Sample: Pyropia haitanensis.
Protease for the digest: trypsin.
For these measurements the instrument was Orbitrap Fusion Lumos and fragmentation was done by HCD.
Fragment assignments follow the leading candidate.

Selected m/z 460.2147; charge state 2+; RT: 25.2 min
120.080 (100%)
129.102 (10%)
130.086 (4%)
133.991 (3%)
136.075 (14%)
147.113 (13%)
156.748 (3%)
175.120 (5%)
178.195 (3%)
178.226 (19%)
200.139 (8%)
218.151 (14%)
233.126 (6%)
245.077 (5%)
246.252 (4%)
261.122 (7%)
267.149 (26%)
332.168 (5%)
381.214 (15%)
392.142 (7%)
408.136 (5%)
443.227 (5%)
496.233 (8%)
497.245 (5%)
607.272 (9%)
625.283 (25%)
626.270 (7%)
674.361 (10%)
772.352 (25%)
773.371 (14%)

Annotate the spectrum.
y(1) at 147.11; y(2) at 218.15; y(3) at 381.21; y(5) at 625.28; y(6) at 772.35; y(1)-H2O at 129.10; y(1)-NH3 at 130.09; y(2)-H2O at 200.14; y(5)-H2O at 607.27; a(2) at 267.15; int. ED at 245.08; int. FED at 392.14; imm. F at 120.08; imm. Y at 136.08

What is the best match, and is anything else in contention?
1. FFEDYAK (0.99)

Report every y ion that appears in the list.
y1, y2, y3, y5 and y6.

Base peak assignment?
Ion: imm. F. m/z: 120.080. Corresponds to the immonium ion of phenylalanine.

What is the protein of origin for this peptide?
Uncharacterized protein (I4F81_005261, A0ACC3BYL9, Pyropia yezoensis), residues 223 to 229; it is shared, with other genes numbering 2.